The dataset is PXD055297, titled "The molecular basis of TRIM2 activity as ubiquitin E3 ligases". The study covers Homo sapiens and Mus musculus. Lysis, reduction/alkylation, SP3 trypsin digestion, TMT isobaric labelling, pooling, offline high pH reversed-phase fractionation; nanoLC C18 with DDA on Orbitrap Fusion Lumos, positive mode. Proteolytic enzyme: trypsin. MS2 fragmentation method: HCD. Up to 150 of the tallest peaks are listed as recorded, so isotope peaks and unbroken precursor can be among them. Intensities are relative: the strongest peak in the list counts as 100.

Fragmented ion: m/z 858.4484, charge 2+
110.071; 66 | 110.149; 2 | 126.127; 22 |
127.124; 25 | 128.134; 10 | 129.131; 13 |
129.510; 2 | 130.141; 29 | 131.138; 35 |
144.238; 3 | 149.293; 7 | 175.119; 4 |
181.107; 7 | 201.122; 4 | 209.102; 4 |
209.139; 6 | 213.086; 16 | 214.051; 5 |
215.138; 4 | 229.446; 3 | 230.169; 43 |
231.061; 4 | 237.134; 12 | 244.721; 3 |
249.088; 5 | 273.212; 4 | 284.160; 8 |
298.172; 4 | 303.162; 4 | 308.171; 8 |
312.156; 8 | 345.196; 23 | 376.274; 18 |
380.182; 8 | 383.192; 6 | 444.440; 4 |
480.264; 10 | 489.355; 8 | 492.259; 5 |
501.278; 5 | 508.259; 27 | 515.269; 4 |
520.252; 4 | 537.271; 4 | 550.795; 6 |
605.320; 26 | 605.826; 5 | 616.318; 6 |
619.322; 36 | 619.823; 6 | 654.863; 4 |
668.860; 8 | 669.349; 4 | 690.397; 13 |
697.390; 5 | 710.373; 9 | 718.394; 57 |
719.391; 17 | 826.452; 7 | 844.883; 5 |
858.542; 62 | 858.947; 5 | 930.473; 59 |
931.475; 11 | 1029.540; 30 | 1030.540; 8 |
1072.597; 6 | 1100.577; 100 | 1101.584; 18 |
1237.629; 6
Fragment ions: {"380.182": "y3", "345.196": "b1", "508.259": "b2", "718.394": "b4", "930.473": "b6", "1029.540": "b7", "1100.577": "b8", "1237.629": "b9", "619.322": "b9++", "668.860": "b10++", "215.138": "y2-CH4SO", "710.373": "b11-H2O++", "480.264": "a2", "690.397": "a4", "181.107": "int AH-CO", "201.122": "int VT", "209.102": "int AH", "209.139": "int HV-CO", "213.086": "int PD", "237.134": "int HV", "249.088": "int TM(ox)", "308.171": "int VAH", "312.156": "int PDV", "383.192": "int PDVA", "520.252": "int PDVAH", "110.071": "imm. H", "230.169": "cleaved tag", "126.127": "reporter", "127.124": "reporter", "128.134": "reporter", "129.131": "reporter", "130.141": "reporter", "131.138": "reporter", "619.823": "b9++ isotope", "719.391": "b4 isotope", "931.475": "b6 isotope", "1030.540": "b7 isotope", "1101.584": "b8 isotope"}
Assignment: (tmt)-DYPLPDVAHVTM(ox)L
ID confidence: 0.99
Next best: none found
Mods: a TMT 6/10/11-plex tag on the N-terminus and oxidation on M12 | Chemical formula: C75[13C]4H123N16[15N]O23S | Bonds covered: 8 of 12 | Protein match: Cytochrome c oxidase subunit 4 isoform 1, mitochondrial (Cox4i1, P19783) | Location: 43-55 | Taxon: Mus musculus